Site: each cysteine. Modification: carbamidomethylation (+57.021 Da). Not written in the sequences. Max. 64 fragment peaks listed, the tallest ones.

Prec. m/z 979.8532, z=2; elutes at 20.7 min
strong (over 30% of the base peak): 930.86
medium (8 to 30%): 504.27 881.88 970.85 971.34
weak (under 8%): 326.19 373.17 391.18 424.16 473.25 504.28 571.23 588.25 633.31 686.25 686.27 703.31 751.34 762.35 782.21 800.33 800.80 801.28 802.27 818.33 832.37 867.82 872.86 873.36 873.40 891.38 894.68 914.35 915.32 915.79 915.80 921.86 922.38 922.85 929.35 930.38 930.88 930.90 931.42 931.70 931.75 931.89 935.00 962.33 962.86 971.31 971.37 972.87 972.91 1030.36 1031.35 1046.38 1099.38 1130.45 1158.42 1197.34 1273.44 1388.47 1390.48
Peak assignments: y3 +EDK at 391.18, y4 +L at 504.27, y5 +E at 633.31, y6 +E at 762.35, y7 +S[+79.9663] at 929.35, y9 +ND at 1158.42, y10 +D at 1273.44, y11 +D at 1388.47, y14 2+ +QS[+79.9663]F at 915.80, b3 +KQS[+79.9663] at 424.16, b4 +F at 571.23, b5 +D at 686.25, b6 +D at 801.28, b7 +N at 915.32, b8 +D at 1030.36, b9 +S[+79.9663] at 1197.34, y3-H2O at 373.17, y10-H3PO4 2+ at 588.25, b3-H3PO4 at 326.19, b4-H3PO4 at 473.25, b6-H3PO4 at 703.31, b9-H3PO4 at 1099.38, p-H3PO4 2+ at 930.86, p-H2O 2+ at 970.85, p-NH3 2+ at 971.34
Top candidate: KQS[+79.9663]FDDNDS[+79.9663]EELEDK (prob. 99%)
Modified residues: phosphorylation on S3 and phosphorylation on S9
Calculated mass: 1957.6867 Da
Precursor mass error: +2.6 ppm
Explained intensity: 74%
Organism: Homo sapiens
Order taken from the database: Q2-S3, E13-K15

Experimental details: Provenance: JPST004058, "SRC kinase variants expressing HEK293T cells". This sample is of Homo sapiens origin. Sample details: strain: HEK293T; material: cell lysate; extract: TiO2 phosphopeptide enrichment. Digest: trypsin.